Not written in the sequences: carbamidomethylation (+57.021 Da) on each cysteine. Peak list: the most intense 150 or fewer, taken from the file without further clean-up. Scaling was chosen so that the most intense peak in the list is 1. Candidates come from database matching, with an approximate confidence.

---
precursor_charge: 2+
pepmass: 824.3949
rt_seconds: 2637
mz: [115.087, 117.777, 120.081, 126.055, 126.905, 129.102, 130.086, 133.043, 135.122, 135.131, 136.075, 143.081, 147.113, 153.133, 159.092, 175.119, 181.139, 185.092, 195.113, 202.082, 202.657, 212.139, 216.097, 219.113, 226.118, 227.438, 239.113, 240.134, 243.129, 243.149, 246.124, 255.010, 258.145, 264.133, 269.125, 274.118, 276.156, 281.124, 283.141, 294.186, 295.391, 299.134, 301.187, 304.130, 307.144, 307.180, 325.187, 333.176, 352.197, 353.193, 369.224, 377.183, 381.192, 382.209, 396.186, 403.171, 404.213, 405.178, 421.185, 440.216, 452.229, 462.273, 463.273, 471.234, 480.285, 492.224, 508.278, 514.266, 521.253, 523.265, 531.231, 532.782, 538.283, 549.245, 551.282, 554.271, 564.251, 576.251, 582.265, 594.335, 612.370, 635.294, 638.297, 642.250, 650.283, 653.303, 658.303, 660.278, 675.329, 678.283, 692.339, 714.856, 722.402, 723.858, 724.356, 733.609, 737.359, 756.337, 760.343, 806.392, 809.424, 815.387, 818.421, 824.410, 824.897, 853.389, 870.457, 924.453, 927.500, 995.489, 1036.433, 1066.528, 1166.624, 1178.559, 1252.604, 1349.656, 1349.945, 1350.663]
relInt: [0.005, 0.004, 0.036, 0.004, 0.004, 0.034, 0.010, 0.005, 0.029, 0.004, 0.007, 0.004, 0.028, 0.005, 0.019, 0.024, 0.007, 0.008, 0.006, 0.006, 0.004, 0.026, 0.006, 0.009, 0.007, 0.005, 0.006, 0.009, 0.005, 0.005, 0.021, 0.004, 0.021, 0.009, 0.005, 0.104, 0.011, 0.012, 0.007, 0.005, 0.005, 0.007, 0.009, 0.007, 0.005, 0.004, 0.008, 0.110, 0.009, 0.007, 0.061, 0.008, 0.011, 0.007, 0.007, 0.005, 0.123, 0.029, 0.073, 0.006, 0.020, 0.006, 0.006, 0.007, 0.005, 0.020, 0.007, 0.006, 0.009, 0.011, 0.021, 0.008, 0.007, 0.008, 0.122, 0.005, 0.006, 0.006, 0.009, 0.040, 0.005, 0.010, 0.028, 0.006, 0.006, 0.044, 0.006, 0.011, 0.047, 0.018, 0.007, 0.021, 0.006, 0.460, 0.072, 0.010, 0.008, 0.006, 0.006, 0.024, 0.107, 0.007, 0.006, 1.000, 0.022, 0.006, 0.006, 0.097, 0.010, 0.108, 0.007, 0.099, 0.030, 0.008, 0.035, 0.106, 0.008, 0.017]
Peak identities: 115.09: int. AA-CO; 143.08: int. AA; 159.09: imm. W; 175.12: y1+; 185.09: int. SP; 195.11: int. PP; 202.08: b3+; 216.10: int. SQ; 226.12: int. QP; 281.12: b4-H2O+; 299.13: b4+; 352.20: y3-NH3+; 369.22: y3+; 381.19: int. PPW; 396.19: b5+; 452.23: int. PPWA; 523.27: int. PPWAA; 554.27: a6+; 564.25: b6-H2O+; 582.27: b6+; 594.34: y5+; 635.29: b7-H2O+; 638.30: int. PPWAAN(deam); 653.30: b7+; 675.33: y12++; 714.86: y13-H2O++; 723.86: y13++; 724.36: y13++ 13C; 809.42: y7+; 815.39: prec-H2O++; 924.45: y8+; 995.49: y9+; 1066.53: y10+; 1252.60: y11+; 1349.66: y12+; 1350.66: y12+ 13C
Candidate peptides:
  GGSPPWAAN(deam)SQPQPPR (99%)
PTMs: deamidation on N9
Chemical formula: C72H106N22O23
Precursor error: -3.0 ppm
Measured neutral mass: 1646.775 Da
Residues whose order the peaks leave open: G1-S3, S10-Q11, P12-Q13

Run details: Source organism: Homo sapiens. Conditions of this sample: strain: HCA2-hTert; material: primary fibroblasts; genotype: ATG7 knockout; treatment: heavy SILAC labeling (13C6 Arg, 13C6 Lys); time: 2 days of labeling; medium: SILAC MEM with 15% dialyzed FBS; setting: confluent quiescent culture. Enzyme: trypsin. Fragmentation | HCD.